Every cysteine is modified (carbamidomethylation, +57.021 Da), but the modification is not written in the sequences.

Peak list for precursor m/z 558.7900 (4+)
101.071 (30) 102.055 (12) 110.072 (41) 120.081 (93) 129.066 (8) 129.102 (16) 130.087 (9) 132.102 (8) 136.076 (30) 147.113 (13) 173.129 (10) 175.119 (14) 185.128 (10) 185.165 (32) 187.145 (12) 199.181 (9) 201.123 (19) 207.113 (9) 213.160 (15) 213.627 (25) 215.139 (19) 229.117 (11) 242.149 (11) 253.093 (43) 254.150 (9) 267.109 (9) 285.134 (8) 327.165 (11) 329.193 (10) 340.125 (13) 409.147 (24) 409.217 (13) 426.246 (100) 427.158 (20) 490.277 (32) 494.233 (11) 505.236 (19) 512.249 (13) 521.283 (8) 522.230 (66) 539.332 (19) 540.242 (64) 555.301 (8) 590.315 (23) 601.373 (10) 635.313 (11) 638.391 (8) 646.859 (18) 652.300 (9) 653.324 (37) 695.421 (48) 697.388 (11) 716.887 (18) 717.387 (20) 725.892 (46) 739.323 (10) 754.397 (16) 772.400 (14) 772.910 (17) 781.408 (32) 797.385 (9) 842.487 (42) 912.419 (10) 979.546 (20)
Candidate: DHSSLLQGTLAEHFGVLPGPR at M+1 (0.50); else DHSSLLQ[+0.9840]GTLAEHFGVLPGPR (0.40)
From protein: Regulation of nuclear pre-mRNA domain-containing protein 2 (RPRD2, Q5VT52) | Taxon: Homo sapiens | Neutral mass: 2231.131 Da (M+1 peak)
Identified fragments (best match):
101.07 → Imm-Q
102.06 → Imm-E
110.07 → Imm-H
120.08 → Imm-F
173.13 → int SL-CO
175.12 → y1
185.13 → int LA
185.17 → int VL-CO
187.15 → int TL-CO
201.12 → int SL
213.16 → int VL
213.63 → y4^2
215.14 → int TL
242.15 → int LQ
253.09 → b2
267.11 → int EH
285.13 → int HF
327.17 → b6^2
329.19 → y3
340.13 → b3
409.15 → b4-H2O
409.22 → y4-NH3
426.25 → y4
427.16 → b4
490.28 → y9^2
512.25 → a5
522.23 → b5-H2O
539.33 → y5
540.24 → b5
590.32 → y11^2
635.31 → b6-H2O
646.86 → y12^2
653.32 → b6
695.42 → y7
697.39 → y13^2
716.89 → y14-H2O^2
717.39 → y14-H2O^2+i
725.89 → y14^2
781.41 → y15-NH3^2
797.39 → b15^2
842.49 → y8
979.55 → y9

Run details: Source organism: Homo sapiens. Recorded for this sample: material: prostate tissue, FFPE radical prostatectomy; method: Super-SILAC spike-in standard, Q Exactive; extract: whole cell protein extract, FASP digest, SAX fractionation. Peptides were generated by digestion with trypsin. How were the ions fragmented? By HCD.